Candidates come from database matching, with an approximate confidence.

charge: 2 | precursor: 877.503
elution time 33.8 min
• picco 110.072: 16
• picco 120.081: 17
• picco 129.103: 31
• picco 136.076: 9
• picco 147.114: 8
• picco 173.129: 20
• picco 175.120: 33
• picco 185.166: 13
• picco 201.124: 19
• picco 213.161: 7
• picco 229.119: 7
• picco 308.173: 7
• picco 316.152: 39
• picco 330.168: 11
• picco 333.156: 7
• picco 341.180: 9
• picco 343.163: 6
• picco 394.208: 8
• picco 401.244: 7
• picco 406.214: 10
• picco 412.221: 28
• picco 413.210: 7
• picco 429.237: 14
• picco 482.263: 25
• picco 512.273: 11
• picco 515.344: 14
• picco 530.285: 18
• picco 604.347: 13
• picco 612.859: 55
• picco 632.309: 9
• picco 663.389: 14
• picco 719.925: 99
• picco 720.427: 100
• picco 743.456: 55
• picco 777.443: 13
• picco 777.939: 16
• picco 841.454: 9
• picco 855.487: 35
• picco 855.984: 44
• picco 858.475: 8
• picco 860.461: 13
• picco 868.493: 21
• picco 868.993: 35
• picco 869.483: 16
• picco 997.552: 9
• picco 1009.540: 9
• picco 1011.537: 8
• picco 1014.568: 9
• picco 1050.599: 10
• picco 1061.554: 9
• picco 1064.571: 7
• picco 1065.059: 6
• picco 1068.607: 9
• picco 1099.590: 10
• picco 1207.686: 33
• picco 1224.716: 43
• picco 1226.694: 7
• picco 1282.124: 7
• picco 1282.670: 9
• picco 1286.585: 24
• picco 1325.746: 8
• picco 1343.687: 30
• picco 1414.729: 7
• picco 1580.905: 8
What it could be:
1. TVDLTPLGVDVEALRR, 99%
Modified residues: none | Formula: C76H132N22O25 | Theoretical neutral mass: 1752.9734 Da | Explained intensity: 63% | From protein: Aminotransferase, classes I and II (DVU_2364, Q729I6) | Position in protein: 139-154 | Taxon: Nitratidesulfovibrio vulgaris | Observed mass: 1752.991 Da | Order not shown by the fragments: T1-V2, P6-L7, G8-V9, V11-E12, A13-R15
What each peak is:
• picco 110.072: 16 [?]
• picco 120.081: 17 [?]
• picco 129.103: 31 [?]
• picco 136.076: 9 [?]
• picco 147.114: 8 [?]
• picco 173.129: 20 [a2]
• picco 175.120: 33 [y1]
• picco 185.166: 13 [?]
• picco 201.124: 19 [b2]
• picco 213.161: 7 [?]
• picco 229.119: 7 [internal DL]
• picco 308.173: 7 [?]
• picco 316.152: 39 [b3]
• picco 330.168: 11 [internal DLT]
• picco 333.156: 7 [?]
• picco 341.180: 9 [?]
• picco 343.163: 6 [?]
• picco 394.208: 8 [?]
• picco 401.244: 7 [a4]
• picco 406.214: 10 [?]
• picco 412.221: 28 [?]
• picco 413.210: 7 [?]
• picco 429.237: 14 [b4]
• picco 482.263: 25 [internal PLGVD]
• picco 512.273: 11 [b5-H2O]
• picco 515.344: 14 [y4]
• picco 530.285: 18 [b5]
• picco 604.347: 13 [y11-NH3^2]
• picco 612.859: 55 [y11^2]
• picco 632.309: 9 [?]
• picco 663.389: 14 [y12^2]
• picco 719.925: 99 [y13^2]
• picco 720.427: 100 [y13^2 13C]
• picco 743.456: 55 [y6]
• picco 777.443: 13 [y14^2]
• picco 777.939: 16 [y14^2 13C]
• picco 841.454: 9 [y7-NH3]
• picco 855.487: 35 [?]
• picco 855.984: 44 [?]
• picco 858.475: 8 [y7]
• picco 860.461: 13 [?]
• picco 868.493: 21 [precursor-H2O^2]
• picco 868.993: 35 [precursor-NH3^2]
• picco 869.483: 16 [?]
• picco 997.552: 9 [y9-NH3]
• picco 1009.540: 9 [?]
• picco 1011.537: 8 [b10]
• picco 1014.568: 9 [y9]
• picco 1050.599: 10 [?]
• picco 1061.554: 9 [?]
• picco 1064.571: 7 [?]
• picco 1065.059: 6 [?]
• picco 1068.607: 9 [?]
• picco 1099.590: 10 [?]
• picco 1207.686: 33 [y11-NH3]
• picco 1224.716: 43 [y11]
• picco 1226.694: 7 [?]
• picco 1282.124: 7 [?]
• picco 1282.670: 9 [?]
• picco 1286.585: 24 [?]
• picco 1325.746: 8 [y12]
• picco 1343.687: 30 [?]
• picco 1414.729: 7 [?]
• picco 1580.905: 8 [?]

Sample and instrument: The study covers Nitratidesulfovibrio vulgaris str. Hildenborough and Methanococcus maripaludis S2. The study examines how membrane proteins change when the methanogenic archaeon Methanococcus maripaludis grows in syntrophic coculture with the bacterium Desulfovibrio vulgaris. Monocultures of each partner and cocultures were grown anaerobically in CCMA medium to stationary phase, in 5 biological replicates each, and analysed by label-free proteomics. Experimental condition: material: whole cells; medium: CCMA medium, anaerobic, 37 °C; time: stationary phase. Proteins were cut into peptides with trypsin. Tandem mass spectra were obtained on Orbitrap Exploris 480 by means of HCD fragmentation.